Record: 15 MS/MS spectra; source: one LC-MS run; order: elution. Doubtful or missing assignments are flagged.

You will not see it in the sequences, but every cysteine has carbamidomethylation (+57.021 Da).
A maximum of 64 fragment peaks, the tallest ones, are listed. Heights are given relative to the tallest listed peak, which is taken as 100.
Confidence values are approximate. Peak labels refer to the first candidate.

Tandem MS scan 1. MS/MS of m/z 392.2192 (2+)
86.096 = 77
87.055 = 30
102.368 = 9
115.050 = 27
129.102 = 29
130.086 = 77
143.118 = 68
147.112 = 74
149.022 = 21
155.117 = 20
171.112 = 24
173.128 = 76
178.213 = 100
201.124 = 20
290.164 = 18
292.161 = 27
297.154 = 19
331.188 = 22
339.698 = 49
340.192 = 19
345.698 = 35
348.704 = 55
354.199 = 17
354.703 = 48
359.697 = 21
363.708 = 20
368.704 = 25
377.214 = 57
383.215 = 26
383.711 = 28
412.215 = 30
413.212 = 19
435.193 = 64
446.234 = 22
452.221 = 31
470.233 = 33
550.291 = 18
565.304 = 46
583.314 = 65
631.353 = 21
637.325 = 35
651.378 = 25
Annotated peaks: no assignments
Putative peptide: no reliable match
Observed mass: 782.424 Da

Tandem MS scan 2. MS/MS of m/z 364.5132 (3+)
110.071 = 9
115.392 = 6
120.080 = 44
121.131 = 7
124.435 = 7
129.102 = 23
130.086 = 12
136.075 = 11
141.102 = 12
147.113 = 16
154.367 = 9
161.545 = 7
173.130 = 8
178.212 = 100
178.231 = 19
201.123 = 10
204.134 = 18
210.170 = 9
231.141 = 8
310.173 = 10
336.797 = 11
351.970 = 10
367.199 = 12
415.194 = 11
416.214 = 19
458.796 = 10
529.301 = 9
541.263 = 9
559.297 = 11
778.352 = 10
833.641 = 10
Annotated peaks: no assignments
Putative peptide: no reliable match
Observed mass: 1090.518 Da

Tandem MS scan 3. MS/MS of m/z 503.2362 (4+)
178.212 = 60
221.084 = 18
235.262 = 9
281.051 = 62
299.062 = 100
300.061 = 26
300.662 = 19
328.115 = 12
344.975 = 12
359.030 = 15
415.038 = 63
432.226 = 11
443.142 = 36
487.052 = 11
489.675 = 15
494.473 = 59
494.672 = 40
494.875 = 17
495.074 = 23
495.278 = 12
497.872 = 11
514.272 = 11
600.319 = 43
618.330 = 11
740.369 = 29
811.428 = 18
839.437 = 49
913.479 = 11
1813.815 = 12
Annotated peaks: 300.662 -> y6^2, 432.226 -> y4, 600.319 -> y6, 740.369 -> b5, 839.437 -> b6
Putative peptide: K(gg)RPDEVPDDDEPAGPMK [fairly confident, 90%]
Calculated monoisotopic mass: 2008.9160 Da
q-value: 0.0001
Observed mass: 2008.916 Da

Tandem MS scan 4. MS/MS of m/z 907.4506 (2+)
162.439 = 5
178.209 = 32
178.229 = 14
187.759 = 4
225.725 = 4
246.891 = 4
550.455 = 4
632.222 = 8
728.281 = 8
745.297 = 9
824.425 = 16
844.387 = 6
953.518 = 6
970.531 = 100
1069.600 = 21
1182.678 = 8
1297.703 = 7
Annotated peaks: 632.222 -> b6, 728.281 -> b7-NH3, 745.297 -> b7, 953.518 -> y8-NH3, 970.531 -> y8, 1069.600 -> y9, 1182.678 -> y10, 1297.703 -> y11
Putative peptide: NSDEADLVPAK(gg)EANVK [fairly confident, 85%]
Calculated monoisotopic mass: 1812.8854 Da
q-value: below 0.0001
Observed mass: 1812.887 Da

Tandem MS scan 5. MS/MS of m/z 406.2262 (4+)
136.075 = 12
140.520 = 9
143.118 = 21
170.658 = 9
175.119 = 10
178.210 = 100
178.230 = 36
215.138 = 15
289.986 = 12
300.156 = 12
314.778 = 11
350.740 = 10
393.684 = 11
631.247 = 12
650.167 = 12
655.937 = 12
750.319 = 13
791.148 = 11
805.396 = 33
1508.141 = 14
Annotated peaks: no assignments
Putative peptide: no confident match
Observed mass: 1620.876 Da

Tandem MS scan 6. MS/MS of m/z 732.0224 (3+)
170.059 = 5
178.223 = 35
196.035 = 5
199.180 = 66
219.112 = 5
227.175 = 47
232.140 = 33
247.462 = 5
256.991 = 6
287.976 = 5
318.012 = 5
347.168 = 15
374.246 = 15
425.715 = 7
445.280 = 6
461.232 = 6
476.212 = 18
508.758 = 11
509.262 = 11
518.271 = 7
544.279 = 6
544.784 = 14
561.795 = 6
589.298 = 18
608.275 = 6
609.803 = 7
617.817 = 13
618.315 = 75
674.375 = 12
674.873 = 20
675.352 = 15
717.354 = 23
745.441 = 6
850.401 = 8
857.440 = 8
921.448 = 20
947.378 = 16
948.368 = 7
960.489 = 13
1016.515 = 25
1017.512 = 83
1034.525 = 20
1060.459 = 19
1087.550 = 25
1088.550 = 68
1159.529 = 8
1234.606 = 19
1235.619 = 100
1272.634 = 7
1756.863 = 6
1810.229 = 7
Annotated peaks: no assignments
Putative peptide: unknown
Observed mass: 2193.045 Da

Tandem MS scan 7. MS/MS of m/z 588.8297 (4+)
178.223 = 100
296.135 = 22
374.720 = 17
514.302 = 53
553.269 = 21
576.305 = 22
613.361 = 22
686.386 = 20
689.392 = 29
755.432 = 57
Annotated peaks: 296.135 -> b3, 514.302 -> y5, 576.305 -> y10^2, 613.361 -> y6, 686.386 -> y17^3, 689.392 -> y12^2
Putative peptide: ASHPIVQK(gg)LICQHIVPGNVK [fairly confident, 90%]
Calculated monoisotopic mass: 2351.2896 Da
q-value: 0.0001
Observed mass: 2351.290 Da

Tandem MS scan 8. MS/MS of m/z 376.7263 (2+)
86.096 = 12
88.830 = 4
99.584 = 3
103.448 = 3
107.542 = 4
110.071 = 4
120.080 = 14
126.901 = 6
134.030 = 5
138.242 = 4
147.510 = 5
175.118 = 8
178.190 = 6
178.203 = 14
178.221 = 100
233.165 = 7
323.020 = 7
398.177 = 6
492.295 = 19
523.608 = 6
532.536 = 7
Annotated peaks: no assignments
Putative peptide: unidentified
Observed mass: 751.438 Da

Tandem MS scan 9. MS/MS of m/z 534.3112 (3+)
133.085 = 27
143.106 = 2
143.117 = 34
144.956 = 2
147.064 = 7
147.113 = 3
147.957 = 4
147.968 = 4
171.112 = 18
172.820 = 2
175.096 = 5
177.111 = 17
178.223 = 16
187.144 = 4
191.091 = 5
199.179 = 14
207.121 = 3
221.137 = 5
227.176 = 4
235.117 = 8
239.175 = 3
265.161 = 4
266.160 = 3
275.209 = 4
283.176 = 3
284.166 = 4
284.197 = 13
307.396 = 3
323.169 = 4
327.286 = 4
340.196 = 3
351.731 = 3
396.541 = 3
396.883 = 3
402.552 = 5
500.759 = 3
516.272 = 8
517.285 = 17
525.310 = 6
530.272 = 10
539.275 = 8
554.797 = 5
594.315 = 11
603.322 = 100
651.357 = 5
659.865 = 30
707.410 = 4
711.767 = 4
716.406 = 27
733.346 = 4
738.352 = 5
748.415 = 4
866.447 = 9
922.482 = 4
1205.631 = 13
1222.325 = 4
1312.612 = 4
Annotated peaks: no assignments
Putative peptide: no peptide assigned
Observed mass: 1599.912 Da

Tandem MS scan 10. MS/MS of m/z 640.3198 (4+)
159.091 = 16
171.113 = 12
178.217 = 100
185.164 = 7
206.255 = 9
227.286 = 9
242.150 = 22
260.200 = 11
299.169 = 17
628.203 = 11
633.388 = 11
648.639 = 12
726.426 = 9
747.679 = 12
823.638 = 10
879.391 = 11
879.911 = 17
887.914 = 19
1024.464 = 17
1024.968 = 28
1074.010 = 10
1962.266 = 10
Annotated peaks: no assignments
Putative peptide: unassigned
Observed mass: 2557.250 Da

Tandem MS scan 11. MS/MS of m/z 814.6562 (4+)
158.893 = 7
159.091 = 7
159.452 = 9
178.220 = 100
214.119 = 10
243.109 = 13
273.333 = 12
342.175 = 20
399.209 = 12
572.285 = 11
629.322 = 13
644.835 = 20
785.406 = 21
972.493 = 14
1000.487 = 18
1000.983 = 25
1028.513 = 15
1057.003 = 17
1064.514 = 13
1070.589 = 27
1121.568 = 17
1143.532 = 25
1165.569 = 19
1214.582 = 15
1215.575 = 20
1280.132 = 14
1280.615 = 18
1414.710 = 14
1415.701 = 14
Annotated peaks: no assignments
Putative peptide: none found
Observed mass: 3254.596 Da

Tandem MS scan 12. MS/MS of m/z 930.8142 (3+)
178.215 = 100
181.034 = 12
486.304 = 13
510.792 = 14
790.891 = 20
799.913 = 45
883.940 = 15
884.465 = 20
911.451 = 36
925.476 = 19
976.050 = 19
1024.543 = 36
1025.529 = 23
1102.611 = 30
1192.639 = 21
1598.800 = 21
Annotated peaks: 790.891 -> y13-H2O^2, 799.913 -> y13^2, 883.940 -> y15^2, 911.451 -> b8, 1024.543 -> b9, 1192.639 -> b11, 1598.800 -> y13
Putative peptide: GLMELHMVLPAPDTDEK(gg)NGLNLLR [tentative, 60%]
Observed mass: 2789.421 Da

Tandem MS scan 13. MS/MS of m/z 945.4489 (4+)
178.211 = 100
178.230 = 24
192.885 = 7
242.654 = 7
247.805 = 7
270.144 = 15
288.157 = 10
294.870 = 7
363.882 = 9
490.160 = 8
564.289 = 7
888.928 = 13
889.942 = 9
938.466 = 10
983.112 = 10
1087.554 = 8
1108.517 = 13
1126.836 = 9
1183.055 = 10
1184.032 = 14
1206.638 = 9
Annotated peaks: 270.144 -> b3-H2O, 288.157 -> b3, 490.160 -> int(VDDC), 564.289 -> y3, 888.928 -> y13^2, 938.466 -> y14^2, 1126.836 -> y27^3, 1183.055 -> y18^2
Putative peptide: STVIGPGELWM(ox)QVDDCVVAQNMHELFLEK(gg)M(ox)R [tentative, 45%] / STVIGPGELWM(ox)QVDDCVVAQNM(ox)HELFLEK(gg)MR [doubtful, 15%]
Localization is not certain.
Observed mass: 3777.766 Da

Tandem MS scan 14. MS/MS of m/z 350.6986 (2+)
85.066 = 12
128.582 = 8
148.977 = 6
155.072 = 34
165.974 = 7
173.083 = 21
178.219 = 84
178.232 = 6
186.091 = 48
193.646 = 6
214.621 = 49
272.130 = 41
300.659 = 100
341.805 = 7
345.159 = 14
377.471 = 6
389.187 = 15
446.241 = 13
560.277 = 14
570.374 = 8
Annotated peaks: no assignments
Putative peptide: unassigned
Observed mass: 699.383 Da

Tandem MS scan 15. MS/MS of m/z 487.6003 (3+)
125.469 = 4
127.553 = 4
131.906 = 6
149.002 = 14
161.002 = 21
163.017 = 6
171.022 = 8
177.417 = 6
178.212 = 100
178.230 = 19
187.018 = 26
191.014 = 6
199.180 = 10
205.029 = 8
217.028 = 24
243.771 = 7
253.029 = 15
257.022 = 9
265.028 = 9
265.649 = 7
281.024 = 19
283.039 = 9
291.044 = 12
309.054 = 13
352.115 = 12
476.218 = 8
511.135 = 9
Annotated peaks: no assignments
Putative peptide: no reliable match
Observed mass: 1459.779 Da

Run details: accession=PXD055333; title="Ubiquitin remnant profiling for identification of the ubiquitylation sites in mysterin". Sampled organism(s): Homo sapiens. Experimental condition: strain: HEK293T; material: cells; genotype: mysterin RING finger and ATPase mutant (H4014N/K2426A/K2775A) overexpression; extract: K-ε-GG ubiquitin remnant peptide enrichment. Digestion was done with trypsin. How were the spectra acquired? On Orbitrap Fusion Lumos, using HCD.